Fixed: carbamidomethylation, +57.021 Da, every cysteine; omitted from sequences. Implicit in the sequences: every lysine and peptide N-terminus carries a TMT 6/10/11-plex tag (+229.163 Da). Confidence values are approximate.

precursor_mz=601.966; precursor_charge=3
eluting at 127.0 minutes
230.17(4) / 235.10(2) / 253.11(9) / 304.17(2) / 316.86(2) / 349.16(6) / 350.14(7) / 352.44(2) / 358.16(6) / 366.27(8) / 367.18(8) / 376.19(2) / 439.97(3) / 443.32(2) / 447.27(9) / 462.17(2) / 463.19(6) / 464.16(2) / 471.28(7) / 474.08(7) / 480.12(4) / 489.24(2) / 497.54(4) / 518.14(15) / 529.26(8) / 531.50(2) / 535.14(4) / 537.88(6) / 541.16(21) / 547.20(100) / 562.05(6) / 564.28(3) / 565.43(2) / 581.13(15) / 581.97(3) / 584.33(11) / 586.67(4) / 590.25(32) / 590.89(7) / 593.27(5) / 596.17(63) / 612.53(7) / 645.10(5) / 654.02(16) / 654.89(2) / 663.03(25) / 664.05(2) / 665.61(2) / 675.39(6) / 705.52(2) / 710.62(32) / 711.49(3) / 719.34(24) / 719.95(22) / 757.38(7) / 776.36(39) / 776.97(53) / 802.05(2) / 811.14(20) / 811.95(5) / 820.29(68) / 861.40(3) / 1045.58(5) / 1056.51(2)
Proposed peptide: HQHVFDETTLNSF
Probability: 99%
Elemental formula: C78[13C]4H119N20[15N]O25
Bonds covered: 5 of 12
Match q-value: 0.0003
Protein match: Fumarylacetoacetase (Fah, P25093)
Protein positions: 58-70
Protein's organism: Rattus norvegicus
Precursor neutral mass: 1802.876 Da
Cleavage: one end was not made by the enzyme
Residues the ladder does not order: H1-V4, F5-T8, L10-N11
Annotation:
230.17(4) <?> / 235.10(2) <?> / 253.11(9) <y2> / 304.17(2) <?> / 316.86(2) <?> / 349.16(6) <y3-H2O> / 350.14(7) <y3-NH3> / 352.44(2) <?> / 358.16(6) <?> / 366.27(8) <b4++> / 367.18(8) <?> / 376.19(2) <?> / 439.97(3) <?> / 443.32(2) <?> / 447.27(9) <?> / 462.17(2) <?> / 463.19(6) <y4-NH3> / 464.16(2) <y4-NH3 isotope> / 471.28(7) <?> / 474.08(7) <?> / 480.12(4) <y4> / 489.24(2) <?> / 497.54(4) <?> / 518.14(15) <b11+++> / 529.26(8) <?> / 531.50(2) <?> / 535.14(4) <?> / 537.88(6) <?> / 541.16(21) <?> / 547.20(100) <b12+++> / 562.05(6) <?> / 564.28(3) <y5-NH3> / 565.43(2) <?> / 581.13(15) <y5> / 581.97(3) <y5 isotope> / 584.33(11) <?> / 586.67(4) <?> / 590.25(32) <?> / 590.89(7) <?> / 593.27(5) <?> / 596.17(63) <precursor-H2O+++> / 612.53(7) <b8++> / 645.10(5) <?> / 654.02(16) <b9-H2O++> / 654.89(2) <?> / 663.03(25) <b9++> / 664.05(2) <?> / 665.61(2) <?> / 675.39(6) <?> / 705.52(2) <?> / 710.62(32) <b10-H2O++ or y12-H2O++> / 711.49(3) <?> / 719.34(24) <y12++ or b10++> / 719.95(22) <?> / 757.38(7) <?> / 776.36(39) <b11++> / 776.97(53) <?> / 802.05(2) <?> / 811.14(20) <b12-H2O++ or y7> / 811.95(5) <?> / 820.29(68) <b12++> / 861.40(3) <b5-NH3> / 1045.58(5) <?> / 1056.51(2) <?>

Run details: Source organism: Rattus norvegicus. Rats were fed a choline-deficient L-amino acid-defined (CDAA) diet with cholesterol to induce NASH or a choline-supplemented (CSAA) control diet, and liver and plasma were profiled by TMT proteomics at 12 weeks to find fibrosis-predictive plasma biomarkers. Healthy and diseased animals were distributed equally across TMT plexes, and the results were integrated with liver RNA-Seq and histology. Sample details: strain: Han Wistar (RjHan:WI); time: 12 weeks on diet; diet: CDAA and CSAA animals mixed in one TMT plex. Enzyme: trypsin. Instrument and fragmentation method: Orbitrap Fusion Lumos, CID. Fragments were measured at unit resolution, so match them within 0.5 m/z.